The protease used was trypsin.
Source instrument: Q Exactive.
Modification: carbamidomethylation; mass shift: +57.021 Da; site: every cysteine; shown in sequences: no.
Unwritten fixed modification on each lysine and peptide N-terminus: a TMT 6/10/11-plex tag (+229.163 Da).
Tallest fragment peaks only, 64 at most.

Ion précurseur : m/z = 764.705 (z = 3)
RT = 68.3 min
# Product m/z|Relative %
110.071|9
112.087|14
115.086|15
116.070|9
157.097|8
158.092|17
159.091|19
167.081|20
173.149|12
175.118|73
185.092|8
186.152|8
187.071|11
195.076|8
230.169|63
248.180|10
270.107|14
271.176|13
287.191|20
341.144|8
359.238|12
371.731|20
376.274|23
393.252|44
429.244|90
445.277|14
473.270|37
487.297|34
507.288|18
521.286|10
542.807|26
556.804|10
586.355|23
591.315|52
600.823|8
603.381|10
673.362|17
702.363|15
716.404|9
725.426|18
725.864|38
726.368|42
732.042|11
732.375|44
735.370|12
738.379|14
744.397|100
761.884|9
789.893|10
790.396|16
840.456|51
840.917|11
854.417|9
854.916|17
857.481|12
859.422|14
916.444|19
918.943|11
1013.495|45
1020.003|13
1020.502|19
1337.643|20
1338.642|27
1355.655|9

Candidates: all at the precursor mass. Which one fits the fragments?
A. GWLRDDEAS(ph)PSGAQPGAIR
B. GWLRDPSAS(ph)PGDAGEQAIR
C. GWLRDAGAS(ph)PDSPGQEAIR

Answer: B
Matching the b and y ions to the spectrum gives 8 for A, 16 for B and 9 for C.

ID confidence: 0.99
Fragment assignments:
- y(7), 744.40
- b(5) 2+, 429.24
- y(1), 175.12
- whole tag, 230.17
- b(9)-H3PO4 2+, 591.32
- b(5)-NH3, 840.46
- y(10), 1013.50
- b(12)-H3PO4 2+ iso1, 726.37
- b(12)-H3PO4 2+, 725.86
- b(2), 473.27
- y(4), 487.30
- y(14)-H3PO4 iso1, 1338.64
- b(3), 586.36
- internal PS-H2O, 167.08
- y(14)-H3PO4, 1337.64
- b(1), 287.19
- b(4) 2+, 371.73
- imm W, 159.09
- y(9), 916.44
- b(4)-NH3, 725.43
- y(6), 673.36
- y(1)-NH3, 158.09
- b(15)-H3PO4 2+ iso1, 854.92
- b(14)-H3PO4 2+ iso1, 790.40
- imm R-NH3, 112.09
- internal PGD, 270.11
- a(2), 445.28
- y(8), 859.42
- y(2)-NH3, 271.18
- b(5), 857.48
- y(3), 359.24
- internal DA, 187.07
- precursor-H3PO4 3+, 732.04
- b(7) 2+, 521.29
- b(8) 2+, 556.80
- b(14)-H3PO4 2+, 789.89
- b(15)-H3PO4 2+, 854.42
- internal PS-CO, 157.10
- internal PS, 185.09
- internal PGDA, 341.14